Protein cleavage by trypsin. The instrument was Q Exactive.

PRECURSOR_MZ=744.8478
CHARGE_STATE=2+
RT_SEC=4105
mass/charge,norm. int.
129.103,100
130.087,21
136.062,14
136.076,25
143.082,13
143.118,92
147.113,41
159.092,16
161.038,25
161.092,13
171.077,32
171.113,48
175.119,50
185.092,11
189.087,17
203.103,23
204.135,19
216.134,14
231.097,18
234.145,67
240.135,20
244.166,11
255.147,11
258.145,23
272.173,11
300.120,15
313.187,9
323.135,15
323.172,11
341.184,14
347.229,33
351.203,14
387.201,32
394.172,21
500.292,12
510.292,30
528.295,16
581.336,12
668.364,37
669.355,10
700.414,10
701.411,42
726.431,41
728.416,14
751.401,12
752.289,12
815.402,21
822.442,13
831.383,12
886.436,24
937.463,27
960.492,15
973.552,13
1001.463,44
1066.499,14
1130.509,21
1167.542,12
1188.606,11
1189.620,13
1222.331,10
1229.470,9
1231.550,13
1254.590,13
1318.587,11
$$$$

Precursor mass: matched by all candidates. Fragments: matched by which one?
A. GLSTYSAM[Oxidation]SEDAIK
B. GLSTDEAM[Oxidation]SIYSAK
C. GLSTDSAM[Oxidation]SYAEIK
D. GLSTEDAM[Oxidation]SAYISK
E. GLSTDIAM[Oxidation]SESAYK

Choice D, GLSTEDAM[Oxidation]SAYISK. Series b and y, matched ions: 6 for A, 10 for B, 6 for C, 14 for D and 6 for E.

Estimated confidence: very strong, 99%
Matched peaks: y1 +K at 147.113, y2 +S at 234.145, y3 +I at 347.229, y4 +Y at 510.292, y5 +A at 581.336, y6 +S at 668.364, y7 +M[Oxidation] at 815.402, y8 +A at 886.436, y9 +D at 1001.463, y10 +E at 1130.509, y11 +T at 1231.550, y12 +S at 1318.587, b2 +GL at 171.113, b3 +S at 258.145, y1-18 at 129.103, y1-17 at 130.087, y2-18 at 216.134, y7-64 at 751.401, y8-64 at 822.442, y9-64 at 937.463, y12-64 at 1254.590, b3-18 at 240.135, b4-18 at 341.184, a2 at 143.118, internal ST-28 at 161.092, internal ST-18 at 171.077, internal ST at 189.087, internal TE-28 at 203.103, internal TE at 231.097, immonium Y at 136.076